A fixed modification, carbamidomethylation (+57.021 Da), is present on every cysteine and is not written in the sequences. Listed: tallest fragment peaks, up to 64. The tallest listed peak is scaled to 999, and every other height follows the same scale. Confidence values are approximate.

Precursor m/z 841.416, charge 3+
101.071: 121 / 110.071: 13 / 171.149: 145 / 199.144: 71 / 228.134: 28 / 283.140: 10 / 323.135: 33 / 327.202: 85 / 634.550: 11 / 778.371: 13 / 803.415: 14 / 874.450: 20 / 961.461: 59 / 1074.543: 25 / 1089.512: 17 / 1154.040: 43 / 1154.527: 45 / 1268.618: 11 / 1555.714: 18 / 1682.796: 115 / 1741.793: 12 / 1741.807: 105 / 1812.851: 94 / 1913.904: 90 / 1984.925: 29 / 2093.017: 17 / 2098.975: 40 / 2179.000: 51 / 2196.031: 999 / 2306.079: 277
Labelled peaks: y7 961.461; y8 +I 1074.543; y10 +GH 1268.618; y13^2+ +SEA 778.371; y14 +W 1741.807; y15 +A 1812.851; y16 +T 1913.904; y17 +A 1984.925; y18 +N 2098.975; y19 +P 2196.031; b2 +VV 199.144; b3 +Q 327.202; y19-17 2179.000; y19-18^2+ 1089.512; y20-18 2306.079; y20-17^2+ 1154.040; a2 171.149; int(VQ) 228.134; int(PNA) 283.140; imm(Q) 101.071; imm(H) 110.071
Leading candidate: VVQPNATAWSEAGHISAWQQWR, very strong, 99%
Modified residues: none | Formula: C114H164N34O32 | Monoisotopic mass: 2521.2251 Da | Share of listed intensity explained: 89% | Bonds covered: 11 of 21 | Taxon: Escherichia coli | Precursor neutral mass: 2521.226 Da | Order not shown by the fragments: S10-A12, G13-H14, S16-R22

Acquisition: The sample originates from Escherichia coli. Conditions of this sample: strain: chi1488 (minicell-producing); material: minicells (cell poles); extract: anti-GFP pull-down of MS2-GFP-bound RNA, on-bead tryptic digest. Peptides were generated by digestion with trypsin. Instrument used: Q Exactive Plus. Peaks come from MaxQuant's processed lists, in which most multiply charged fragments are given as 1+.